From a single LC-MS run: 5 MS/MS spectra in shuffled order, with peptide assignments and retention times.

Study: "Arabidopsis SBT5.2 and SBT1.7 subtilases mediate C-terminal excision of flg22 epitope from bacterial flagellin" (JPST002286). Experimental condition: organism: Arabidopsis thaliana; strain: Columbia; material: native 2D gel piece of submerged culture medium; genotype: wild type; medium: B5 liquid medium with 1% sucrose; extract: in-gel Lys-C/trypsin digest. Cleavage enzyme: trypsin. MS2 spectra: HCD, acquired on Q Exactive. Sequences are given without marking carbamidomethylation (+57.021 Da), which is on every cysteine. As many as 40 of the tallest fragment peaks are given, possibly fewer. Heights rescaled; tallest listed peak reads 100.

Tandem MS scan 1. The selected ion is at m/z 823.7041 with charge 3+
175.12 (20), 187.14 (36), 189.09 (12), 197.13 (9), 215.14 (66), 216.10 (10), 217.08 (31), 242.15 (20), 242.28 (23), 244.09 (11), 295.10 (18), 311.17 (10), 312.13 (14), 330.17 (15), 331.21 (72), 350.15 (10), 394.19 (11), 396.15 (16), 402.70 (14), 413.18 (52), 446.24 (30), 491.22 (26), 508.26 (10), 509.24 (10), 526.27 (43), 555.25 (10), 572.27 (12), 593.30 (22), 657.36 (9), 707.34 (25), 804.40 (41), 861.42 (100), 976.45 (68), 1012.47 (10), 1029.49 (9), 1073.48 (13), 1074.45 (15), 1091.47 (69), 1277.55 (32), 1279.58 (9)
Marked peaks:
175.12: y1 +R
331.21: y3 +GV
446.24: y4 +D
593.30: y5 +F
707.34: y6 +N
804.40: y7 +P
402.70: y7^2
861.42: y8 +G
976.45: y9 +D
1091.47: y10 +D
1277.55: y11 +W
217.08: b2 +SE
330.17: b3 +L
572.27: b6 +QGG
1029.49: b11
394.19: y7-NH3^2
1074.45: y10-NH3
555.25: b6-NH3
189.09: a2
187.14: internal-IT-CO
197.13: internal-IT-H2O
215.14: internal-IT
216.10: internal-TGG
242.15: internal-LQ
244.09: internal-GGE
350.15: internal-YW
Candidates, best first:
* SELQGGITGGEYWDDGPNFDGVR | 99%
RT: 28.9 min

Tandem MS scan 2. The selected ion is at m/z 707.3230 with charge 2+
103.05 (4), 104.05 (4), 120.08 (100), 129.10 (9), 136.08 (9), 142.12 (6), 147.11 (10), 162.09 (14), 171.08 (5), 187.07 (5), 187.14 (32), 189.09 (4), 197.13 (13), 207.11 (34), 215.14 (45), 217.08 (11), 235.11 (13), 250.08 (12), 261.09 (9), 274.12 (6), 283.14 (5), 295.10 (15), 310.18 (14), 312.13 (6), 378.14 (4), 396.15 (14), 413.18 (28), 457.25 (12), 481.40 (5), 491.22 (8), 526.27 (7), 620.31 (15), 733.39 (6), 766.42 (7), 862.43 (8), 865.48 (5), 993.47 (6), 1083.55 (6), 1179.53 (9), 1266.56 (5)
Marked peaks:
147.11: y1 +K
310.18: y2 +Y
457.25: y3 +F
620.31: y4 +Y
733.39: y5 +I
862.43: y6 +E
993.47: y7 +M
1179.53: y9 +GE
1266.56: y10 +S
235.11: b2 +FS
129.10: y1-H2O
274.12: b3-H2O
207.11: a2
187.07: internal-GE
261.09: internal-EM
104.05: Imm-M
120.08: Imm-F
136.08: Imm-Y
Candidates, best first:
* FSGEMEIYFYK | 99%
RT: 27.5 min

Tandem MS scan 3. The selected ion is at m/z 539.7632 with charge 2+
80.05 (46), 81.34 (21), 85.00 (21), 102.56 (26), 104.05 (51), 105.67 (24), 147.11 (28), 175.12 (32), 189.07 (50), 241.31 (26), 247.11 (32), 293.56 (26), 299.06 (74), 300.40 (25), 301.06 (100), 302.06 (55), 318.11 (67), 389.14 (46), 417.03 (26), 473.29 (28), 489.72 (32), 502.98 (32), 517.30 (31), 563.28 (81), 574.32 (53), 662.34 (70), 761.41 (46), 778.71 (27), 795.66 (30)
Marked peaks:
175.12: y1 +R
563.28: y5
662.34: y6 +V
761.41: y7 +V
189.07: b2 +MG
318.11: b3 +E
104.05: Imm-M
Candidates, best first:
* MGEVVSTEAR | 99%
RT: 12.6 min

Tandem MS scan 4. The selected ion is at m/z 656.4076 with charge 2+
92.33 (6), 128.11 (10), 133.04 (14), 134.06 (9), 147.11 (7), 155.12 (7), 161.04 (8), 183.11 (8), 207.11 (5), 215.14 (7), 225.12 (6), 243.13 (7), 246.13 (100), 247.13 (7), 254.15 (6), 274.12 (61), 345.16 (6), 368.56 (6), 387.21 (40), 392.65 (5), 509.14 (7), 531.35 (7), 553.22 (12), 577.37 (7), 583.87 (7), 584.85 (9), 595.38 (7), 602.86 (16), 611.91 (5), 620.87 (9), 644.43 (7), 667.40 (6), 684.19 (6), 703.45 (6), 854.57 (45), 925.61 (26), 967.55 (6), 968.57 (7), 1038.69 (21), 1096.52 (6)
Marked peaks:
147.11: y1 +K
531.35: y5
644.43: y6 +L
854.57: y8 +PL
925.61: y9 +A
1038.69: y10 +L
274.12: b2 +CL
387.21: b3 +L
133.04: a1
246.13: a2
215.14: internal-TL
Candidates, best first:
* CLLAPLLGTLIK | 99%
RT: 36.6 min

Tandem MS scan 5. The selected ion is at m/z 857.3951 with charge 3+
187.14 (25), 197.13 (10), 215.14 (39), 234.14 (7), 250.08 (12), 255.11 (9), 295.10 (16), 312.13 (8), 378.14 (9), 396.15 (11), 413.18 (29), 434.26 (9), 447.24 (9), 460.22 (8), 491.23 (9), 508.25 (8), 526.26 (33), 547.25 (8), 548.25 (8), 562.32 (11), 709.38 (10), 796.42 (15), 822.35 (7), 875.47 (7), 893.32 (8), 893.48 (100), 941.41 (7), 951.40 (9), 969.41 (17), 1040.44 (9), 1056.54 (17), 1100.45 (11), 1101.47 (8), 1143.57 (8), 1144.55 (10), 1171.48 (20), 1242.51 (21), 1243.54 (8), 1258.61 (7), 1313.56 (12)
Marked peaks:
234.14: y2 +SK
434.26: y4 +SI
562.32: y6 +GA
709.38: y7 +F
796.42: y8 +S
893.48: y9 +P
447.24: y9^2
1056.54: y10 +Y
1143.57: y11 +S
822.35: b7
969.41: b8 +F
1100.45: b9 +M
1171.48: b10 +A
1242.51: b11 +A
1313.56: b12 +A
875.47: y9-H2O
951.40: b8-H2O
941.41: a8
547.25: internal-PSFGAS
Candidates, best first:
* GFYTHDTFMAAANSYPSFGASISK | 99%
RT: 27.8 min